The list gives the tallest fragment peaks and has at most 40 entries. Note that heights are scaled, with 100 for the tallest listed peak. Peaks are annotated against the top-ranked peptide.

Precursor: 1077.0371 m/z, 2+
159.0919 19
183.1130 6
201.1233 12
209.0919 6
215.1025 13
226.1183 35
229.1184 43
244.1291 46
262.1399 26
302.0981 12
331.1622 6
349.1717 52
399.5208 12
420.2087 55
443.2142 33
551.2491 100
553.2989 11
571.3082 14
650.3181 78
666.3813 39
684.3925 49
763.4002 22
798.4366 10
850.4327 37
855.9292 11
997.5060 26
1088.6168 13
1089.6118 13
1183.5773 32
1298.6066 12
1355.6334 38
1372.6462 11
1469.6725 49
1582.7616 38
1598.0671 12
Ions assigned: 262.1399 -> y2 +DK; 349.1717 -> y3 +S; 420.2087 -> y4 +A; 551.2491 -> y5 +M; 650.3181 -> y6 +V; 763.4002 -> y7 +I; 850.4327 -> y8 +S; 997.5060 -> y9 +F; 1183.5773 -> y10 +W; 1298.6066 -> y11 +D; 1355.6334 -> y12 +G; 1469.6725 -> y13 +N; 1582.7616 -> y14 +L; 855.9292 -> y15^2+ +K; 229.1184 -> b2 +LD; 443.2142 -> b4 +VD; 571.3082 -> b5 +K; 684.3925 -> b6 +L; 798.4366 -> b7 +N; 244.1291 -> y2-18; 331.1622 -> y3-18; 553.2989 -> b5-18; 666.3813 -> b6-18; 1372.6462 -> b12-18; 201.1233 -> a2; 215.1025 -> internal DV; 159.0919 -> imm W
Top hit: LDVDKLNGDWFSIVMASDK
Assignment confidence: near certain
Could also be: none close
PTMs: none | Calculated mass: 2152.0511 Da | Explained intensity: 89% | Bond coverage: 15 of 18 | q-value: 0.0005 | Neutral mass: 2152.060 Da | Specificity: one end was not made by the enzyme

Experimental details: The sample under study is from Rattus norvegicus. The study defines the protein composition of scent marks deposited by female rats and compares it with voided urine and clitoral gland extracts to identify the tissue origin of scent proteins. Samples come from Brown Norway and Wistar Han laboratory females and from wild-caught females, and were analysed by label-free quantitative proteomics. Conditions of this sample: method: nanoLC-MS/MS, data-dependent acquisition, label-free. Digested with trypsin.